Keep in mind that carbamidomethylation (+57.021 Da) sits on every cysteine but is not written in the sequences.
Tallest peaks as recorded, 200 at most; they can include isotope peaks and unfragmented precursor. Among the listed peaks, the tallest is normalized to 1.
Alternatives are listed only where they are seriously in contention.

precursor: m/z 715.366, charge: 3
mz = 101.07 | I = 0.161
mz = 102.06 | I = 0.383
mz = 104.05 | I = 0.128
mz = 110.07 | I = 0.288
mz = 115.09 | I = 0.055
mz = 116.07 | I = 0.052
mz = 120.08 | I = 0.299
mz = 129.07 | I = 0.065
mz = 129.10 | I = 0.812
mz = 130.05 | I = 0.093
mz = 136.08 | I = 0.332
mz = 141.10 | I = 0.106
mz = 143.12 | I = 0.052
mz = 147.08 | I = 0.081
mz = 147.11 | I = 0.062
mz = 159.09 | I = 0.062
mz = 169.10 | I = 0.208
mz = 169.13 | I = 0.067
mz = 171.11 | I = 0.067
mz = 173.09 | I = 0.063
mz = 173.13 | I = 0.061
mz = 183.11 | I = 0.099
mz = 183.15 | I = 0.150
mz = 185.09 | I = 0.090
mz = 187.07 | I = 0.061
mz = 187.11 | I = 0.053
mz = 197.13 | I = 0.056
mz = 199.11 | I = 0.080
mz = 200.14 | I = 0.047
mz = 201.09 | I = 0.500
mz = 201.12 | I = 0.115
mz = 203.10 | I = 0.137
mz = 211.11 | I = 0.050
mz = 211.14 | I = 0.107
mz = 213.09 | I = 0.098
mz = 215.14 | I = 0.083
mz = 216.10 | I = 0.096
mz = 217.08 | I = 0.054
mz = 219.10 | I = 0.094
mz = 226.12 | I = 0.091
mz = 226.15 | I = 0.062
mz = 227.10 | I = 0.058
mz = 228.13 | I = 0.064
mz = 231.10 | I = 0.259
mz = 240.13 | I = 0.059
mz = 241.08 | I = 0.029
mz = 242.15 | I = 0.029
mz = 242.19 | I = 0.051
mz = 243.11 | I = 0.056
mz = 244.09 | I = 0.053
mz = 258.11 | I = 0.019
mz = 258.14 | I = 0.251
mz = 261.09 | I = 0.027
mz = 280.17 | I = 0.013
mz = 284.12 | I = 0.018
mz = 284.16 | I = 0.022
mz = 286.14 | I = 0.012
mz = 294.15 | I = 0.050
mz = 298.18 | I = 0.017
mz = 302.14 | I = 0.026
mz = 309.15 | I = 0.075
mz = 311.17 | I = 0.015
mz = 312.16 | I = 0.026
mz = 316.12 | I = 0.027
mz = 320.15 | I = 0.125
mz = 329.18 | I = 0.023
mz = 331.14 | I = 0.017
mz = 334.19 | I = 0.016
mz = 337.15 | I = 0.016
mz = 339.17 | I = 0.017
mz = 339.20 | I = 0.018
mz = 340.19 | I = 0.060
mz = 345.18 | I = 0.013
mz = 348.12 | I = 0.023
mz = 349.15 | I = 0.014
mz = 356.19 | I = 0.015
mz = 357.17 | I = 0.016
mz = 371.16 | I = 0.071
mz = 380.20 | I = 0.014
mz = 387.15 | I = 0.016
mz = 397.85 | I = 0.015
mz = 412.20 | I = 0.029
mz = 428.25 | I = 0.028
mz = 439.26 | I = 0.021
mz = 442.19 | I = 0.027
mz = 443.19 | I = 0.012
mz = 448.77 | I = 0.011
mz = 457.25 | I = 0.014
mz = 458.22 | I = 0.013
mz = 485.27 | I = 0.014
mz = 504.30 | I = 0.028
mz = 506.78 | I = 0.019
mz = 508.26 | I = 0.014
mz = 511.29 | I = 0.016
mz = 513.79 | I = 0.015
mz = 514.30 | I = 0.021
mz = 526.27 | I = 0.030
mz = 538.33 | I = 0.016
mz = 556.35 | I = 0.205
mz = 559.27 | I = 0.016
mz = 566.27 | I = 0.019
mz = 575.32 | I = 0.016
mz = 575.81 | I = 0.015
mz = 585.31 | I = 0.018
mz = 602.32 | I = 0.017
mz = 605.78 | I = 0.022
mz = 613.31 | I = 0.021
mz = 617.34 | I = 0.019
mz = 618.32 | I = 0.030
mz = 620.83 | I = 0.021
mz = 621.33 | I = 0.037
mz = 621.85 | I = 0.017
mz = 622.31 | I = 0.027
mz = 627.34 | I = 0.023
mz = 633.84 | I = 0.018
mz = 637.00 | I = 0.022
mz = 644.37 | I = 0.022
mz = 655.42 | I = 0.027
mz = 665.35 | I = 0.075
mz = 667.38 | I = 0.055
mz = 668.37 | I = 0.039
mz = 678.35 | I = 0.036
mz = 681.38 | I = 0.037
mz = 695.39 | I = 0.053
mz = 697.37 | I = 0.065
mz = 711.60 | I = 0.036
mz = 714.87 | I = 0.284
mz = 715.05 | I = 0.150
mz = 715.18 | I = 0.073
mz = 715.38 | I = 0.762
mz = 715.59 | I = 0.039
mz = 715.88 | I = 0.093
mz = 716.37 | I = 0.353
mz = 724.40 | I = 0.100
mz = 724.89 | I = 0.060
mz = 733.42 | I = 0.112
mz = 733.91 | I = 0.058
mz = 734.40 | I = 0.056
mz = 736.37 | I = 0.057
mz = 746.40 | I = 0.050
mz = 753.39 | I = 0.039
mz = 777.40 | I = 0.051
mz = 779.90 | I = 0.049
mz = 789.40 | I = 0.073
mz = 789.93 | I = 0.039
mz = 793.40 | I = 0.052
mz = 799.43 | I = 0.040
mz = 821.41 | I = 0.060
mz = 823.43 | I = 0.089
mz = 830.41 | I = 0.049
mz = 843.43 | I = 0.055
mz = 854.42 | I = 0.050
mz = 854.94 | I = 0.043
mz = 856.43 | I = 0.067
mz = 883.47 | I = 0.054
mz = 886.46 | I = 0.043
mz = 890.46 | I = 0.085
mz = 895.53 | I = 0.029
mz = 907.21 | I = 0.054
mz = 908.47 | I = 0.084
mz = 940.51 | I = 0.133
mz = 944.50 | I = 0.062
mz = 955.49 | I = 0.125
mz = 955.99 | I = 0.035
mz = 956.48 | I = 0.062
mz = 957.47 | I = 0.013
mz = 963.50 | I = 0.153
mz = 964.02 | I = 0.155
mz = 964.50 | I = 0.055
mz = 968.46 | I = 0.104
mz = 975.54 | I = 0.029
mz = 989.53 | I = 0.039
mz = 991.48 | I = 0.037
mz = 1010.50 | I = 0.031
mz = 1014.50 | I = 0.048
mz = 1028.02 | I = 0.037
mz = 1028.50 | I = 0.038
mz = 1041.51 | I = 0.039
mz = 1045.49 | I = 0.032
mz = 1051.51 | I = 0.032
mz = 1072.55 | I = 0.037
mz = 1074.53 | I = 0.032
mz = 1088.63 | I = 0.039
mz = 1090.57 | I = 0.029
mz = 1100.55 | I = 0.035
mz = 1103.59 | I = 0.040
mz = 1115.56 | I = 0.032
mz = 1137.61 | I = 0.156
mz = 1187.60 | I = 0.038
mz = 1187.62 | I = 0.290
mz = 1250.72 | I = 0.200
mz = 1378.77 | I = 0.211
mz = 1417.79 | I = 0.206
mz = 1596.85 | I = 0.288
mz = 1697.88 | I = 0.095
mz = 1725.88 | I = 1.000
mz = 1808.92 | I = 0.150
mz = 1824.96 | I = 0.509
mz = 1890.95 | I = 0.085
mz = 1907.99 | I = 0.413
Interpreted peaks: 1725.88 b15 | 1824.96 b16 | 201.09 y2-H2O | 1907.99 b17-H2O | 102.06 E immonium | 1596.85 b14 | 1378.77 b12 | 556.35 b5 | 1250.72 b11 | 101.07 Q immonium | 1137.61 b10 | 963.50 b17(2+) | 104.05 M immonium | 320.15 y3 | 733.42 b13(2+) | 724.40 b13-H2O(2+) | 183.11 b2-NH3 | 219.10 y2 | 340.19 int. PLE | 724.89 b13-NH3(2+) | 200.14 b2 | 854.94 b15-NH3(2+) | 789.93 b14-H2O(2+) | 1072.55 p(2+) | 681.38 b12-NH3(2+) | 1028.02 b18(2+) | 895.53 b8 | 428.25 int. AKEV | 302.14 y3-H2O | 348.12 int. SME | 439.26 b4-H2O | 617.34 b11-NH3(2+) | 538.33 b5-H2O | 356.19 int. NQL
Best candidate: KAKEVPLENQLQSMEVTEA, 0.99
Matched intensity: 31%
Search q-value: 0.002
Protein match: Serine--tRNA ligase, cytoplasmic (Sars1, P26638)
Protein positions: 494-512
Taxon: Mus musculus
Stretches of unproven order: K1-A2, K3-V5, P6-E8, N9-Q10

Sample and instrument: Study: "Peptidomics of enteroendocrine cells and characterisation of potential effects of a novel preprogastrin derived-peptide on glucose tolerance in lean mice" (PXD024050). The origin of the sample is Mus musculus. Enzyme: none (no digestion step). Acquisition instrument: Q Exactive.